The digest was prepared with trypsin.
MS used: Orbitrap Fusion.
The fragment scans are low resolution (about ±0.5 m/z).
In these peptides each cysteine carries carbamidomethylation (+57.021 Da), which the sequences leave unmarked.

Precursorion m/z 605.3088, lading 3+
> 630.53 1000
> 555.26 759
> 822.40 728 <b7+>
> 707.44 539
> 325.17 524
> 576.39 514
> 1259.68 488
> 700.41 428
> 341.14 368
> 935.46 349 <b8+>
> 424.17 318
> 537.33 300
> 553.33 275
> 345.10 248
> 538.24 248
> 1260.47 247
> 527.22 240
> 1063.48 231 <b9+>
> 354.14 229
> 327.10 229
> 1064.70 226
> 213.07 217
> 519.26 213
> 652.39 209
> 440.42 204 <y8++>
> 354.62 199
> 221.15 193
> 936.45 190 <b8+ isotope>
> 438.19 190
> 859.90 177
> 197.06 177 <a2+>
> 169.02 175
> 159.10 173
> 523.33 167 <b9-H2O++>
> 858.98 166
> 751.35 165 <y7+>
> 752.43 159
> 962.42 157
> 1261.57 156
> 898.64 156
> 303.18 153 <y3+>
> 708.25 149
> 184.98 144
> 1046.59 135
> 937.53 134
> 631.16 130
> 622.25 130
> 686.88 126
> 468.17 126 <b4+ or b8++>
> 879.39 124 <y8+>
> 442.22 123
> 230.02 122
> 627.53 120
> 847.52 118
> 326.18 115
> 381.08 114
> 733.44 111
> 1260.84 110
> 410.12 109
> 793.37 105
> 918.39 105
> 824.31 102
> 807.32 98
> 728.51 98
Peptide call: (-17.03)-QIDKEPKIQSCNSGVK (90%)
Theoretical neutral mass: 1812.9040 Da
Matched intensity: 18%
Bonds covered: 4 of 15
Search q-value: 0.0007
Observed mass: 1812.905 Da
Order taken from the database: Q1-K7, S10-S13, G14-K16